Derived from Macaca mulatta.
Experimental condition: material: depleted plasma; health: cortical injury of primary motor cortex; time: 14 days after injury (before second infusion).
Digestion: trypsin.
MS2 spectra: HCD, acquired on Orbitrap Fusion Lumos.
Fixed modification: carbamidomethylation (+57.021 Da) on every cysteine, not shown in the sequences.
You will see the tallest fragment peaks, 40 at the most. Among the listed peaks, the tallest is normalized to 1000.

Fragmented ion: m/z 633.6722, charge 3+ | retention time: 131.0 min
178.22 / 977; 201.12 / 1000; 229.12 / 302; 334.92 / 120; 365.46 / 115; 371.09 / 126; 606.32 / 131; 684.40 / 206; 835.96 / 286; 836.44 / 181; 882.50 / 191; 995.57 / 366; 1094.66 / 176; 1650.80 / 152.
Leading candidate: DLSSETTAVLVNHMLLR
ID confidence: 90%
Modifications: none
Molecular formula: C81H139N23O27S
Mass error: +0.9 ppm
Share of listed intensity explained: 58%
Bond coverage: 5 of 16
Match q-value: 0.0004
Stretches of unproven order: D1-L2, S3-E5, T6-A8, V11-R17
Fragment matches:
178.22 / 977 <?>; 201.12 / 1000 <a2>; 229.12 / 302 <b2>; 334.92 / 120 <?>; 365.46 / 115 <?>; 371.09 / 126 <?>; 606.32 / 131 <?>; 684.40 / 206 <y12++>; 835.96 / 286 <y15++>; 836.44 / 181 <?>; 882.50 / 191 <y7>; 995.57 / 366 <y8>; 1094.66 / 176 <y9>; 1650.80 / 152 <?>.